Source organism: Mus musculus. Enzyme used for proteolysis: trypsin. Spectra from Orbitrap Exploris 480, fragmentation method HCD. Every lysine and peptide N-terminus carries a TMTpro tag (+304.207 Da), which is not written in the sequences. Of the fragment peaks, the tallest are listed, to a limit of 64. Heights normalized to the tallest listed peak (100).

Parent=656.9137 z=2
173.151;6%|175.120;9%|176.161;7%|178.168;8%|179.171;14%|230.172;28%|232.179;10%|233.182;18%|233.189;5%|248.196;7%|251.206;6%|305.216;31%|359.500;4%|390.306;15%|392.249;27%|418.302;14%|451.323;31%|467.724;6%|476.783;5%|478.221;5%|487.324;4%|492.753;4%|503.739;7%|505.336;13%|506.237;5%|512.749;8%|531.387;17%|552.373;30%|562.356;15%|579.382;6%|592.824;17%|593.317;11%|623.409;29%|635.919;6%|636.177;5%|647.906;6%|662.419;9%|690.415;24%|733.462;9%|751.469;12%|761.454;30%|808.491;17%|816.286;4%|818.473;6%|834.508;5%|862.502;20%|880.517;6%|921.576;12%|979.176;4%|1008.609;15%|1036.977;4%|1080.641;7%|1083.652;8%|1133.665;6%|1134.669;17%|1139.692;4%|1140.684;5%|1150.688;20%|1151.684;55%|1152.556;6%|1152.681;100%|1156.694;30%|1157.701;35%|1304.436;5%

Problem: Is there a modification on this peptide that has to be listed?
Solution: No.

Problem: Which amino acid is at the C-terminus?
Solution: K = lysine.

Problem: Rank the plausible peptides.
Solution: SLGQATK
Confidence: confident, 99%
Close rivals: none close

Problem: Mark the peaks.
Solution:
ion	m/z
y1	451.323
y2	552.373
y3	623.409
y4	751.469
y5	808.491
y6	921.576
b1	392.249
b2	505.336
b3	562.356
b4	690.415
b5	761.454
b6	862.502
y4-H2O	733.462
b2-H2O	487.324
a4	662.419
a6	834.508
p-H2O^2+	647.906
intact tag	305.216

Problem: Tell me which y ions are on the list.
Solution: y1, y2, y3, y4, y5 and y6.

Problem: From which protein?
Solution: Ras association domain-containing protein 8 (Rassf8, Q8CJ96), residues 322 to 328.

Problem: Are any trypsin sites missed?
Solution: Missed sites: 0.

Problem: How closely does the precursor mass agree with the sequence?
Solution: The calculated m/z comes out at 656.9076, for an error of +9.2 ppm.